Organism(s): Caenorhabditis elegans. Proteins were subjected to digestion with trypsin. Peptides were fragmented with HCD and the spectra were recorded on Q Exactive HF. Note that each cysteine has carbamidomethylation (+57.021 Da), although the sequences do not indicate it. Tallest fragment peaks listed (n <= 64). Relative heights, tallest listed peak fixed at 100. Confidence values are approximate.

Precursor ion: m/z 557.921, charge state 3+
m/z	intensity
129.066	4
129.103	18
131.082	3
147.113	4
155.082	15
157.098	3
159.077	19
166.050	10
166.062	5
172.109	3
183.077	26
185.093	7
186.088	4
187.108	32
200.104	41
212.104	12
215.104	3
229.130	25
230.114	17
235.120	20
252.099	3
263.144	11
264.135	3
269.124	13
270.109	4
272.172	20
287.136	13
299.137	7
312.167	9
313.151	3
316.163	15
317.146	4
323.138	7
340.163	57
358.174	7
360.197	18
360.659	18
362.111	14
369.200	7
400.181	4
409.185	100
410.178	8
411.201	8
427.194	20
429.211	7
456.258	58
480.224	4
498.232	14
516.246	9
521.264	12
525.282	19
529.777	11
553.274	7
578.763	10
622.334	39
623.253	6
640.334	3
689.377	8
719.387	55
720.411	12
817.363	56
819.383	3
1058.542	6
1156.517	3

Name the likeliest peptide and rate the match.
AQSAASPGGQPPS(+79.97)PSPR
Probability: 0.99
Not ruled out: none close

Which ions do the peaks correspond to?
272.172 = y2; 456.258 = y4; 623.253 = y5; 360.659 = y6++; 817.363 = y7; 409.185 = y7++; 1156.517 = y11; 578.763 = y11++; 200.104 = b2; 287.136 = b3; 358.174 = b4; 429.211 = b5; 516.246 = b6; 525.282 = y5-H3PO4; 263.144 = y5-H3PO4++; 622.334 = y6-H3PO4; 719.387 = y7-H3PO4; 360.197 = y7-H3PO4++; 400.181 = y7-H2O++; 1058.542 = y11-H3PO4; 529.777 = y11-H3PO4++; 183.077 = b2-NH3; 269.124 = b3-H2O; 270.109 = b3-NH3; 340.163 = b4-H2O; 411.201 = b5-H2O; 498.232 = b6-H2O; 172.109 = a2; 131.082 = int SA-CO; 155.082 = int PG; 157.098 = int SP-CO; 159.077 = int SA; 185.093 = int SP; 186.088 = int GQ; 212.104 = int PGG; 230.114 = int SAA; 299.137 = int SPGG; 313.151 = int ASPG; 317.146 = int SAAS; 362.111 = int PPS(+79.97)

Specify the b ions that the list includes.
b2, b3, b4, b5 and b6.

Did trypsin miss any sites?
No site was missed.

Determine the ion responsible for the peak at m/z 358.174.
The ion b4 accounts for m/z 358.174: the first 4 residues (AQSA), charge 1+.